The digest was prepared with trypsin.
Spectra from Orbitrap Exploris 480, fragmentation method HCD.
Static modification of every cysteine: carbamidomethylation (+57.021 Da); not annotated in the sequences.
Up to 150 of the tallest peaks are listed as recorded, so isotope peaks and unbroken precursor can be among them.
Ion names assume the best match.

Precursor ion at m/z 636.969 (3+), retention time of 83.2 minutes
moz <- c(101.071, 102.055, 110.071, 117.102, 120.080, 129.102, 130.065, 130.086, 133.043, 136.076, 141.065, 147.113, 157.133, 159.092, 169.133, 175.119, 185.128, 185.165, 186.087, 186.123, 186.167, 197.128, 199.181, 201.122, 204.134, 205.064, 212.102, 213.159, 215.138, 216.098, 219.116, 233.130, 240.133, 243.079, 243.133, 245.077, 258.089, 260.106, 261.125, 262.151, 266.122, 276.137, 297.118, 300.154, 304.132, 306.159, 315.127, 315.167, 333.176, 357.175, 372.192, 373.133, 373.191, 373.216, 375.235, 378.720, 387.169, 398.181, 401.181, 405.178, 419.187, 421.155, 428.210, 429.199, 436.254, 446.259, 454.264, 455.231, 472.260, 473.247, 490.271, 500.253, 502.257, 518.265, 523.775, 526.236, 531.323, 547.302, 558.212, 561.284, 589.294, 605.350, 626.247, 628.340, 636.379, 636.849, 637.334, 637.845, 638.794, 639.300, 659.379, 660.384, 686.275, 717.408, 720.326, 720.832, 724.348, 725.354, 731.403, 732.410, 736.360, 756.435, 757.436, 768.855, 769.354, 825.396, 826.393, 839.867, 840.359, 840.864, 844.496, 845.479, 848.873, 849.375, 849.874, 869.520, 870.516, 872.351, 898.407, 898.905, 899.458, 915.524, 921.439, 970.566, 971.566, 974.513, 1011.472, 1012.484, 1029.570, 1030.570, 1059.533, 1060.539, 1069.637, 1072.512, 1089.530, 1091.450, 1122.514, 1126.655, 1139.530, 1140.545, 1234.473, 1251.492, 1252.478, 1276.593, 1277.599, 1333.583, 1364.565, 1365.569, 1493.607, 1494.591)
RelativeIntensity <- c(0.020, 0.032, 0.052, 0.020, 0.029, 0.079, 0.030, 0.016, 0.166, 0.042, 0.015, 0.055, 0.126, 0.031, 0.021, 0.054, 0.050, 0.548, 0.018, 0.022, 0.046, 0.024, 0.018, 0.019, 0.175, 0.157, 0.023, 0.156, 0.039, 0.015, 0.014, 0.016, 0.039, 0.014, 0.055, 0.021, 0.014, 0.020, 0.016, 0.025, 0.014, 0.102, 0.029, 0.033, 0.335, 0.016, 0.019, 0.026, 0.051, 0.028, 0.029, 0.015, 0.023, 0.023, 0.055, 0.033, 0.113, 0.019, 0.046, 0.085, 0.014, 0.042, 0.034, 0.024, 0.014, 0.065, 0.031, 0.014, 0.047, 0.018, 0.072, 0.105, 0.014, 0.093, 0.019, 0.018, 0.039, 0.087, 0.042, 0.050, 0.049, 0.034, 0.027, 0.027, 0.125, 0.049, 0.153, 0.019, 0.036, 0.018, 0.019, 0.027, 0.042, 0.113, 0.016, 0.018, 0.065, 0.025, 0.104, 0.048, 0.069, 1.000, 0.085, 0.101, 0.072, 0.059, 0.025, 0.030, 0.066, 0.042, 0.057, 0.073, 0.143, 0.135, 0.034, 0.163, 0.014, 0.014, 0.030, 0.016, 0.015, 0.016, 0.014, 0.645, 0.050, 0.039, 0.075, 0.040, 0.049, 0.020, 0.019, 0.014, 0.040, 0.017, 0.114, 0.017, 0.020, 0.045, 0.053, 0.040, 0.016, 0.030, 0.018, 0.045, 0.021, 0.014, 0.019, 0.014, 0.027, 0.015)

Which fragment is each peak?
m/z 101.071: Imm-Q
m/z 102.055: Imm-E
m/z 110.071: Imm-H
m/z 129.102: y1-18
m/z 130.086: y1-17
m/z 133.043: Imm-C(cam)
m/z 136.076: Imm-Y
m/z 147.113: y1
m/z 159.092: Imm-W
m/z 185.165: a2
m/z 186.123: y2-18
m/z 186.167: a2 isotope
m/z 204.134: y2
m/z 213.159: b2
m/z 300.154: internal LEG
m/z 315.167: y3-18
m/z 333.176: y3
m/z 373.191: b3
m/z 398.181: internal PYH
m/z 421.155: internal CPY
m/z 446.259: y4
m/z 526.236: internal PYHQ
m/z 558.212: internal CPYH
m/z 561.284: y5
m/z 638.794: y10^2
m/z 639.300: y10^2 isotope
m/z 720.326: y11^2
m/z 720.832: y11^2 isotope
m/z 724.348: y6
m/z 725.354: y6 isotope
m/z 768.855: y12^2
m/z 769.354: y12^2 isotope
m/z 825.396: y7
m/z 826.393: y7 isotope
m/z 839.867: y13-18^2
m/z 840.359: y13-17^2
m/z 840.864: y13-17^2 isotope
m/z 848.873: y13^2
m/z 849.375: y13^2 isotope
m/z 849.874: y13^2 2nd isotope
m/z 1011.472: y8
m/z 1012.484: y8 isotope
m/z 1122.514: y9-17
m/z 1139.530: y9
m/z 1276.593: y10
m/z 1277.599: y10 isotope

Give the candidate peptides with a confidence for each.
LVCPYHQWTYDLEGK
Confidence in the match: 99%
Probably co-isolated: M[+15.9949]GVTLPQGVLSR (2+, m/z 637.35): y1 175.119, b2 205.064, y2 262.151, b3 304.132, y3 375.235, b4 405.178, b5 518.265, y5 531.323, y6 659.379, y7 756.435, y8 869.520, b9 899.458, y9 970.566, y10 1069.637, y11 1126.655